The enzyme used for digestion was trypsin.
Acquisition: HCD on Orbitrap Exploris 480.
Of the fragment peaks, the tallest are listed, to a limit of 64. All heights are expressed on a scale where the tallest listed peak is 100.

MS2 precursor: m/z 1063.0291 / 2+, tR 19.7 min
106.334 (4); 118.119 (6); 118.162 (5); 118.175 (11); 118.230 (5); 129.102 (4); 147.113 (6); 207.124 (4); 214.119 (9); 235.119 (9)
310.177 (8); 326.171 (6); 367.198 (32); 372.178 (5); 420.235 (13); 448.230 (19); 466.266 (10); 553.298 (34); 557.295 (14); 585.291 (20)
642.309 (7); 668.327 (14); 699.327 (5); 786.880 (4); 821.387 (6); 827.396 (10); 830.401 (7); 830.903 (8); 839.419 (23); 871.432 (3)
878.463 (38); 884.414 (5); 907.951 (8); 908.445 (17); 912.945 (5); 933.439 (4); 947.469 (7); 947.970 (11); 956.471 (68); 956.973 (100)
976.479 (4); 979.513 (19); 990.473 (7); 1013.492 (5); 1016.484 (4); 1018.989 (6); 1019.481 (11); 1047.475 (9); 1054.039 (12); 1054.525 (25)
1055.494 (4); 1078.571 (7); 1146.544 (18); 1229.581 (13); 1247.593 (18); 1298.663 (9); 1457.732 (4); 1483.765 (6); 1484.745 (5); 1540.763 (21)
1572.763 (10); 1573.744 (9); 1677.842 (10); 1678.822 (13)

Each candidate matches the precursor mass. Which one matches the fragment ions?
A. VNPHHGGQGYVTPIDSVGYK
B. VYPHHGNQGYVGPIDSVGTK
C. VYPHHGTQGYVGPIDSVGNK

The answer is A. The matched b and y ions number 31 for A, 4 for B and 2 for C.

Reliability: 99%
Identified fragments: {"956.973": "y18++ iso1", "956.471": "y18++", "878.463": "y8", "553.298": "y5", "367.198": "y3", "1054.525": "precursor-NH3++", "839.419": "y16++", "1540.763": "y15", "585.291": "b5", "448.230": "b4", "979.513": "y9", "1247.593": "b12", "1146.544": "b11", "908.445": "b18++", "557.295": "a5", "668.327": "y6", "420.235": "a4", "1229.581": "b12-H2O", "1019.481": "a10", "947.970": "y18-NH3++", "466.266": "y4", "827.396": "b8", "1572.763": "b15", "1677.842": "y16", "235.119": "int. PH", "1047.475": "b10", "1298.663": "y12", "214.119": "b2", "310.177": "y2", "830.903": "y16-NH3++", "907.951": "y17++", "642.309": "b6", "947.469": "y18-H2O++", "1078.571": "y10", "830.401": "b16++", "147.113": "y1", "821.387": "b16-H2O++", "326.171": "int. PID", "699.327": "b7", "884.414": "b9", "372.178": "int. PHH", "1013.492": "y19++", "129.102": "y1-H2O", "207.124": "int. PH-CO", "786.880": "b15++", "1457.732": "b14"}